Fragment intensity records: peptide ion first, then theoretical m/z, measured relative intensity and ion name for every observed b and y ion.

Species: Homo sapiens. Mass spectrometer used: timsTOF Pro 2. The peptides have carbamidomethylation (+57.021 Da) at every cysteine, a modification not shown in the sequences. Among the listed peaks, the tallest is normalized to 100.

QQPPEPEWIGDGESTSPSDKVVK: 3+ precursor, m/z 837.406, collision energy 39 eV
1127.55 = 100 [y21(2+)]
524.29 = 70 [y10(2+)]
965.97 = 66 [y18(2+)]
588.81 = 51 [y11(2+)]
675.40 = 49 [y6]
345.25 = 44 [y3]
859.49 = 44 [y8]
473.34 = 43 [y4]
703.34 = 43 [y14(2+)]
1047.57 = 39 [y10]
772.46 = 38 [y7]
674.83 = 37 [y13(2+)]
580.27 = 36 [b5]
960.54 = 34 [y9]
386.73 = 26 [y7(2+)]
992.45 = 25 [b8]
1079.02 = 24 [y20(2+)]
1405.68 = 23 [y14]
430.25 = 22 [y8(2+)]
677.33 = 22 [b6]
852.93 = 21 [y16(2+)]
617.32 = 19 [y12(2+)]
480.77 = 14 [y9(2+)]
759.89 = 10 [y15(2+)]
1030.49 = 10 [y19(2+)]
1233.63 = 10 [y12]
257.12 = 9 [b2]
806.37 = 9 [b7]
1133.02 = 9 [b21(2+)]

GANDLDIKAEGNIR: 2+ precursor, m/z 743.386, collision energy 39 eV
1015.55 = 100 [y9]
588.31 = 61 [y5]
1128.64 = 57 [y10]
900.53 = 53 [y8]
659.35 = 41 [y6]
787.44 = 31 [y7]
471.22 = 29 [b5]
358.14 = 28 [b4]
459.27 = 27 [y4]
586.25 = 15 [b6]

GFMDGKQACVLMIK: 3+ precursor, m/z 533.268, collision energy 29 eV
574.32 = 100 [y10(2+)]
498.21 = 72 [b9(2+)]
631.83 = 59 [y11(2+)]
697.35 = 46 [y12(2+)]
962.52 = 40 [y8]
504.32 = 39 [y4]
834.46 = 37 [y7]
391.24 = 33 [y3]
763.42 = 33 [y6]
1147.63 = 20 [y10]
1090.61 = 19 [y9]
545.81 = 17 [y9(2+)]
636.28 = 13 [b6]
603.39 = 12 [y5]
1207.56 = 9 [b11]
1262.66 = 8 [y11]

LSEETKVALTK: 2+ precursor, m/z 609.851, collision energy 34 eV
858.46 = 100 [b8]
531.35 = 93 [y5]
659.45 = 87 [y6]
361.24 = 83 [y3]
432.28 = 63 [y4]
760.49 = 39 [y7]
1018.58 = 22 [y9]
971.54 = 20 [b9]
330.17 = 19 [b3]

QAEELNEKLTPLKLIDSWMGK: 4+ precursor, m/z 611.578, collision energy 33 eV
335.17 = 100 [y3]
949.48 = 84 [y8]
539.29 = 62 [y9(2+)]
836.40 = 51 [y7]
1501.84 = 49 [y13]
608.29 = 44 [y5]
329.15 = 42 [b3]
458.19 = 31 [b4]
723.31 = 27 [y6]
815.47 = 12 [y14(2+)]